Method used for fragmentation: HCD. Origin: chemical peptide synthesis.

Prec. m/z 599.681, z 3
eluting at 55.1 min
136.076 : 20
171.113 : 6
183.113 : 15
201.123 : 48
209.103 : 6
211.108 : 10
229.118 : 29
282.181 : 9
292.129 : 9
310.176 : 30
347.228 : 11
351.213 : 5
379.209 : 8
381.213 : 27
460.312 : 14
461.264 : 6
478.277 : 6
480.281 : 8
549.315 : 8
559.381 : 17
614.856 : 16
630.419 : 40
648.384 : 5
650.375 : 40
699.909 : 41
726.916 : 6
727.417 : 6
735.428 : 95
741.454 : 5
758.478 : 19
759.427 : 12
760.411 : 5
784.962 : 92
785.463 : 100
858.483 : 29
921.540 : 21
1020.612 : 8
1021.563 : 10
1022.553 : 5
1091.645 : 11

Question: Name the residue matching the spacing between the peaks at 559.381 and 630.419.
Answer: Difference 71.038, in line with alanine (A) (residue mass 71.037).

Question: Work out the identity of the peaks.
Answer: 347.23 is y3 | 460.31 is y4 | 559.38 is y5 | 630.42 is y6 | 758.48 is y7 | 921.54 is y8 | 1020.61 is y9 | 1091.65 is y10 | 614.86 is y11^2 | 650.38 is y12^2 | 699.91 is y13^2 | 735.43 is y14^2 | 784.96 is y15^2 | 229.12 is b2 | 741.45 is y7-NH3 | 726.92 is y14-NH3^2 | 211.11 is b2-H2O | 310.18 is b3-H2O | 381.21 is b4-H2O | 480.28 is b5-H2O | 858.48 is b9-H2O | 760.41 is b15-H2O^2 | 201.12 is a2 | 171.11 is int VA | 209.10 is int AH | 292.13 is int YQ | 379.21 is int AVAH | 136.08 is Imm-Y | 727.42 is y14-NH3^2 iso1 | 785.46 is y15^2 iso1

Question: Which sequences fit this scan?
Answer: EVVAVAHAVYQAVLSLK [0.99]

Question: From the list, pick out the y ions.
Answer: y3, y4, y5, y6, y7, y8, y9, y10, y11, y12, y13, y14 and y15.